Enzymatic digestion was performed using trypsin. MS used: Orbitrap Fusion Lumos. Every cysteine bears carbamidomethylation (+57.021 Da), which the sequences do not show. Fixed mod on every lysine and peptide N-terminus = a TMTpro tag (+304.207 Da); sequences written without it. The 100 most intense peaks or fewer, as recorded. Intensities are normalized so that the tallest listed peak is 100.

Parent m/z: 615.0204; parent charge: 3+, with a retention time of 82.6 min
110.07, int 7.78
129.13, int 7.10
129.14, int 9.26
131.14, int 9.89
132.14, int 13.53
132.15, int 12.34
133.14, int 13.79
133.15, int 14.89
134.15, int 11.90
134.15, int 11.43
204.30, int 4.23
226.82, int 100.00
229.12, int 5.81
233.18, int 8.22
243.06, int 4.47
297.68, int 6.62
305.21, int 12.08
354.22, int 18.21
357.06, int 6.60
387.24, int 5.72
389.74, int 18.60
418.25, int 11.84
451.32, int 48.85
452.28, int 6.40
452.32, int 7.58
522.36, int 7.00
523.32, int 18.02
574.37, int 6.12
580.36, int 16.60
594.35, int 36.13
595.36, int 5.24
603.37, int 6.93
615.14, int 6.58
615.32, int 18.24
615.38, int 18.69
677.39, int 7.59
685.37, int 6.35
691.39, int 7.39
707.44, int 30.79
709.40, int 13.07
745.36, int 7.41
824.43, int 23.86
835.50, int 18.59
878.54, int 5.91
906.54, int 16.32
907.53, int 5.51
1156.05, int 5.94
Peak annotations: 451.32 y_1+ +K | 580.36 y_2+ +E | 709.40 y_3+ +E | 824.43 y_4+ +D | 452.28 b_1+ +F | 523.32 b_2+ +A | 594.35 b_3+ +A | 707.44 b_4+ +L | 835.50 b_6+ +AG | 906.54 b_7+ +A | 691.39 y_3-H2O+ | 878.54 a_7+ | 229.12 int. ID | 305.21 intact tag | 129.13 tag reporter | 129.14 tag reporter | 131.14 tag reporter | 132.14 tag reporter | 132.15 tag reporter | 133.14 tag reporter | 133.15 tag reporter | 134.15 tag reporter | 134.15 tag reporter | 452.32 y_1+ isotope | 595.36 b_3+ isotope | 907.53 b_7+ isotope
Suggested sequence: FAALAGAIDEEK (0.99)
Theoretical neutral mass: 1842.0384 Da | Mass error: +0.5 ppm | Intensity explained: 57% | Backbone bonds with an ion: 10 of 11 | Stretches of unproven order: A5-G6